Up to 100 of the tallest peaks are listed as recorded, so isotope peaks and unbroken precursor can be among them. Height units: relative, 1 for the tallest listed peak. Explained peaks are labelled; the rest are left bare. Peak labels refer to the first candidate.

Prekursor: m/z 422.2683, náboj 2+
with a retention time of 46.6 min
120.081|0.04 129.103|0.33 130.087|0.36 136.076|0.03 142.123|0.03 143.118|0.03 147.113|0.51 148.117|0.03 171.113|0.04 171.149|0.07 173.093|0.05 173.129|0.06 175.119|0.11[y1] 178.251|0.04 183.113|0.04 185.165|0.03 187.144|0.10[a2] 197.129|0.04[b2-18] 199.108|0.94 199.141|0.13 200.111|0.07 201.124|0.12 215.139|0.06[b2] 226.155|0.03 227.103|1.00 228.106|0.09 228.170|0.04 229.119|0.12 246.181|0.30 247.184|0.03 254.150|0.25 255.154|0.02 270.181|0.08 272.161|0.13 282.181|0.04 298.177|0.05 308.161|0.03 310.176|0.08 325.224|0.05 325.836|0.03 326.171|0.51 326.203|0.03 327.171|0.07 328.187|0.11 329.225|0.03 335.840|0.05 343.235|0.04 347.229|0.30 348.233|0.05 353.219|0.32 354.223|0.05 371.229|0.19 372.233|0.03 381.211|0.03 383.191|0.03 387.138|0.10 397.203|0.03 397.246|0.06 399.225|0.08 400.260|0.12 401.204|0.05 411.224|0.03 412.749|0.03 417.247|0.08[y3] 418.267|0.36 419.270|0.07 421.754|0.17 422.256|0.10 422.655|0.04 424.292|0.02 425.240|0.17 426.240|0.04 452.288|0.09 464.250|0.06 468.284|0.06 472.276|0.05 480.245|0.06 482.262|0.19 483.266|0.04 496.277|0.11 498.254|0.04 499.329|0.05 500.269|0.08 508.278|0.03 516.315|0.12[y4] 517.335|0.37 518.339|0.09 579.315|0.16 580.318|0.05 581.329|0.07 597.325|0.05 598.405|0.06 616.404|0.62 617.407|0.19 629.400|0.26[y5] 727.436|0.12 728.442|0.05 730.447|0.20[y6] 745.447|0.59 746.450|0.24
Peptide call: ITLVIER
Est. probability: 90%
Lower-ranked matches: none
Modified residues: none | Formula: C38H70N10O11 | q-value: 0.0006 | Measured neutral mass: 842.522 Da | Order not shown by the fragments: I5-E6
Further peaks fit a co-eluting peptide: APLAEVIK (2+, m/z 420.76): y1 147.113, b3 282.181, b4 353.219, b5 482.262, b6 581.329

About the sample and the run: The sample analysed here came from Moorella thermoacetica ATCC 39073. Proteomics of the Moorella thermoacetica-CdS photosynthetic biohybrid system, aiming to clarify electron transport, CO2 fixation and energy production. Conditions of this sample: strain: ATCC 39073. The digest was prepared with trypsin. Mass spectrometer Orbitrap Fusion Lumos, fragmentation HCD.